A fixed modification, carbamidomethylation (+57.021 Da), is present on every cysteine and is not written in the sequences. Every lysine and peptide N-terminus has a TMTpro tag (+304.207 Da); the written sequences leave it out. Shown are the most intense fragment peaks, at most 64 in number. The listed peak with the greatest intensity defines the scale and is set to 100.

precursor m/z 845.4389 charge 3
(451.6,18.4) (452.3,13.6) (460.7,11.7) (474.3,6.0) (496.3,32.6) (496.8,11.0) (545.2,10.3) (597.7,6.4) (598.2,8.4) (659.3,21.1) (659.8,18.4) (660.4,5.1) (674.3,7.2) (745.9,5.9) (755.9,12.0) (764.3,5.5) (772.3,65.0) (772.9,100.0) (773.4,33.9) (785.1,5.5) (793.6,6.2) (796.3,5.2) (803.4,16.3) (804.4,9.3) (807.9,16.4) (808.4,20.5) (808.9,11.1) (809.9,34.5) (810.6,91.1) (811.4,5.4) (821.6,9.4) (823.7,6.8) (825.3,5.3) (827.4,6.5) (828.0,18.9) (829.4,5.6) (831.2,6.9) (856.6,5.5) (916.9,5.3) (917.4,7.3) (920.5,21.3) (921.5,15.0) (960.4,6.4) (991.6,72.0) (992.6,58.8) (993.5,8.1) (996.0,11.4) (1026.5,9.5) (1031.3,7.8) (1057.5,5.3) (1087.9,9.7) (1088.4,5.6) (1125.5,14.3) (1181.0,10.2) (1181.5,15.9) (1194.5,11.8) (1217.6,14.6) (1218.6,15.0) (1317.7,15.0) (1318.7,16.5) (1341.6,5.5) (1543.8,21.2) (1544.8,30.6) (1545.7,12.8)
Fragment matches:
y3 +LWR 474.3
y4 +A 545.2
y10 1057.5
y12 +PY 1317.7
y12²⁺ 659.3
y14 +PE 1543.8
y14²⁺ 772.3
y15²⁺ +A 808.4
b5 821.6
b6 +V 920.5
b6²⁺ 460.7
b7 +A 991.6
b7²⁺ 496.3
b9 +PE 1217.6
b18²⁺ 1031.3
b19²⁺ +L 1087.9
b20²⁺ +W 1181.0
b5-H2O 803.4
b5-H2O M+1 804.4
b6 M+1 921.5
Proposed sequence: AASWTVAPEPYDSPAAAALWR (prob. 90%)
Chemical formula: C111[13C]7H173N27[15N]2O33
Error: +0.9 ppm
Cleavages seen: 9 of 20
Protein match: Acetyltransferase (KY5_2410, A0A291Q7A0)
Observed mass: 2533.295 Da

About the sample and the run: The sample originates from Streptomyces formicae. The sample: material: whole-cell biomass; medium: SFM agar; time: 5 days growth. The digesting enzyme was trypsin. Precursors were fragmented using CID; instrument: Orbitrap Eclipse. The fragment scans are low resolution (about ±0.5 m/z).